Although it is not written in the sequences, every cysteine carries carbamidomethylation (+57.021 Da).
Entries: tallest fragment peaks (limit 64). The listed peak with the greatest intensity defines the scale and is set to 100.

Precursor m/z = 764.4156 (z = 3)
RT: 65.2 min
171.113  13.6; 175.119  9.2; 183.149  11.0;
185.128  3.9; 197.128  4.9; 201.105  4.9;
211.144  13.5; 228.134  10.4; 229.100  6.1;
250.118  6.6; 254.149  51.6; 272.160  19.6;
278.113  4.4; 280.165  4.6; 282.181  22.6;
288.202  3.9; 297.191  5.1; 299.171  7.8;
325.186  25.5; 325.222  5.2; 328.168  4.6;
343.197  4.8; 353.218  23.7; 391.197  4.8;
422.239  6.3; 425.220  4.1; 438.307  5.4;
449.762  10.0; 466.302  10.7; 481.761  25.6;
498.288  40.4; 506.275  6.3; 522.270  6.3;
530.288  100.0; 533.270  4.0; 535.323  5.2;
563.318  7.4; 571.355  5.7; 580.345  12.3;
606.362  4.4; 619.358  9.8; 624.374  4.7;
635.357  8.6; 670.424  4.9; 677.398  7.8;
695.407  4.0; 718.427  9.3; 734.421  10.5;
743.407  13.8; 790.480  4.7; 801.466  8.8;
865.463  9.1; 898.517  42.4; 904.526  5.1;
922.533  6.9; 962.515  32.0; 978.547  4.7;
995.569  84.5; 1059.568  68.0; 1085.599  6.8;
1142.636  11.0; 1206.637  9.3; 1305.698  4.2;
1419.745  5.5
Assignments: 171.113 b2; 175.119 y1; 183.149 internal-PL-CO; 185.128 internal-LA; 211.144 internal-PL; 228.134 internal-LN; 250.118 internal-NY-CO; 254.149 b3-H2O; 272.160 b3; 278.113 internal-NY; 282.181 internal-APL; 288.202 y2; 299.171 internal-ALN; 325.186 b4-H2O; 343.197 b4; 353.218 internal-APLA; 391.197 internal-LNY; 422.239 b5-H2O; 449.762 y8-CH4SO²⁺; 466.302 internal-PLAAL; 481.761 y8²⁺; 498.288 y9-CH4SO²⁺; 506.275 y4; 530.288 y9²⁺; 535.323 b6-H2O; 580.345 internal-PLAALN; 606.362 b7-H2O; 619.358 y5; 624.374 b7; 677.398 b8-H2O; 695.407 b8; 718.427 y6; 790.480 b9-H2O; 801.466 y7-CH4SO; 865.463 y7; 898.517 y8-CH4SO; 904.526 b10-H2O; 922.533 b10; 962.515 y8; 995.569 y9-CH4SO; 1059.568 y9; 1085.599 b11; 1142.636 y10-CH4SO; 1206.637 y10; 1305.698 y11-CH4SO; 1419.745 y12-CH4SO
Top hit: GLTAPLAALNYFPPM[+15.9949]VISMIR - 60%; else GLTAPLAALNYFPPMVISM[+15.9949]IR - 40%
Too few site-determining ions to place the modification firmly.
From protein: Type II secretion system F domain-containing protein (Cthe_1105, A3DEF8); Protein positions: 318-338; Precursor neutral mass: 2290.225 Da

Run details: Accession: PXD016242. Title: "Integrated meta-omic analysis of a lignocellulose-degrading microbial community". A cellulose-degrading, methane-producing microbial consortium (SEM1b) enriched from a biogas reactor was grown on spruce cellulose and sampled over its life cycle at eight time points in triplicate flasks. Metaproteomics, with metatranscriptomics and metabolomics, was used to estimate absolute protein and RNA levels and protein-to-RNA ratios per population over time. Experimental condition: organism: SEM1b microbial consortium (Ruminiclostridium thermocellum, Coprothermobacter proteolyticus, Methanothermobacter thermautotrophicus and others); material: cells from culture; medium: spruce cellulose medium; time: 13 h. The digestion used trypsin. Fragmentation was carried out by HCD, with Q Exactive as the instrument.